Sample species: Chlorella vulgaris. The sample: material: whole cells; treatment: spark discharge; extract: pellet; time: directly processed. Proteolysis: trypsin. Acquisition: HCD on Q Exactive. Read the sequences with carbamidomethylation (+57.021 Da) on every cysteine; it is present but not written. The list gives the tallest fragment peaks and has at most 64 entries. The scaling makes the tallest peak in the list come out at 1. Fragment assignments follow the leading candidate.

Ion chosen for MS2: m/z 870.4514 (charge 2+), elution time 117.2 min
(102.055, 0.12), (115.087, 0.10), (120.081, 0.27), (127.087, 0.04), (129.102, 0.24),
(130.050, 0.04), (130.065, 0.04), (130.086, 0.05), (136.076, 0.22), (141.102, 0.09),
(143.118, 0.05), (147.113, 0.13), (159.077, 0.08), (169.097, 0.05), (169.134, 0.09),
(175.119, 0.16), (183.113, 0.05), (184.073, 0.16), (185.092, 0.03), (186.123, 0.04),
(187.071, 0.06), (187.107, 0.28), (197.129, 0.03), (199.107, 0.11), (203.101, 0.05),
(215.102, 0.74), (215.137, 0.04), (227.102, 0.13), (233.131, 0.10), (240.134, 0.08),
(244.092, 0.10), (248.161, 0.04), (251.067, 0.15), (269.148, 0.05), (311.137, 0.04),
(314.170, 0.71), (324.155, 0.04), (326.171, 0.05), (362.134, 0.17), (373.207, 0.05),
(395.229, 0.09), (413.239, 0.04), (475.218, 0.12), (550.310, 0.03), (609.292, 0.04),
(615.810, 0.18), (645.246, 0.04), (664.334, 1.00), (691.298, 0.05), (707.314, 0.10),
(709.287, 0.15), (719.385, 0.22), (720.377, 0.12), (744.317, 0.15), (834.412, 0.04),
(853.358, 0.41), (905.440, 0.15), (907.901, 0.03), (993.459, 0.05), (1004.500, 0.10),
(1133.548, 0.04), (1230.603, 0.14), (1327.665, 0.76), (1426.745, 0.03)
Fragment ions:
203.10: y2
719.39: y6
834.41: y7
905.44: y8
1004.50: y9
1133.55: y10
1230.60: y11
615.81: y11^2+
1327.67: y12
664.33: y12^2+
1426.75: y13
215.10: b2
314.17: b3
413.24: b4
185.09: y2-18
395.23: b4-18
187.11: a2
159.08: int AD-28
169.13: int VP-28
187.07: int AD
197.13: int VP
199.11: int PE-28
227.10: int PE
324.16: int PPE
326.17: int PEV
102.06: imm E
120.08: imm F
Peptide call: DVVVPPEVADFNVRPS - near certain
Modified residues: none | Elemental formula: C78H122N20O25 | Monoisotopic mass: 1738.8890 Da | Explained intensity: 61% | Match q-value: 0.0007 | Taxon: Chlorella vulgaris | Measured neutral mass: 1738.888 Da